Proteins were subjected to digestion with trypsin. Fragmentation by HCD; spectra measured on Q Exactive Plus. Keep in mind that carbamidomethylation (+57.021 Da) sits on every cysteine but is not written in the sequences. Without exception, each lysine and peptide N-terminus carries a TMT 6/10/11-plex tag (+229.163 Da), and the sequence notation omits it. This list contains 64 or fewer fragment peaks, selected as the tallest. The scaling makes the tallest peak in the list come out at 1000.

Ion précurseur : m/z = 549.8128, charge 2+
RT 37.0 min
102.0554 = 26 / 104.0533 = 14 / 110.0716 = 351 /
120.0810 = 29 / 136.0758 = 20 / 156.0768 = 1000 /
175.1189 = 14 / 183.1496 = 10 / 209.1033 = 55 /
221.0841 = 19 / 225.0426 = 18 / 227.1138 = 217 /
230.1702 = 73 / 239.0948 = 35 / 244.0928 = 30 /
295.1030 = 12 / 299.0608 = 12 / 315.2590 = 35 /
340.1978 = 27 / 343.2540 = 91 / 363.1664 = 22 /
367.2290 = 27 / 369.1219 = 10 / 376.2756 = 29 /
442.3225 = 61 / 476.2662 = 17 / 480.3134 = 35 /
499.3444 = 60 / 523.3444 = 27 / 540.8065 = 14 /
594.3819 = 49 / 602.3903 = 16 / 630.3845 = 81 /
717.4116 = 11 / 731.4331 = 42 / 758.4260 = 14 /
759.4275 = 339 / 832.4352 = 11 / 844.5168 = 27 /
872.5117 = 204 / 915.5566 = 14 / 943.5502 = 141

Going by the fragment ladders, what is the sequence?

The neutral mass calculated from the precursor m/z 549.8128 and charge 2+ is 1097.611 Da.

y ladder (C-terminus first), start = water + proton (19.018):
y1 156.0768: +137.0590 = H
y2 227.1138: +71.0370 = A
y3 340.1978: +113.0840 = L/I
Step from the final y ion to the whole peptide (MH+): 758.42 = a gap (residues unknown)

b-ion series, N-terminus onward, starting at 1.007 (a proton):
b1 343.2540: +342.2467 = L/I with the terminal +229.16
b2 442.3225: +99.0685 = V
b3 499.3444: +57.0219 = G
b4 630.3845: +131.0401 = M
b5 759.4275: +129.0430 = E
b6 872.5117: +113.0842 = L/I
b7 943.5502: +71.0385 = A
Delta mass, final b ion to full peptide (MH+ minus water): 137.06 = H

matched_peptide = IVGMELAH; calculated_mass = 1097.611 Da. The steps do not tell L from I, so the letters chosen there are not shown by the ladders.

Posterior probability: 99%
Assignments: 156.0768 (y1), 227.1138 (y2), 340.1978 (y3), 343.2540 (b1), 442.3225 (b2), 499.3444 (b3), 630.3845 (b4), 759.4275 (b5), 872.5117 (b6), 943.5502 (b7), 209.1033 (y2-H2O), 315.2590 (a1), 602.3903 (a4), 731.4331 (a5), 844.5168 (a6), 915.5566 (a7), 540.8065 (precursor-H2O^2+), 102.0554 (imm. E), 104.0533 (imm. M), 110.0716 (imm. H), 230.1702 (intact tag)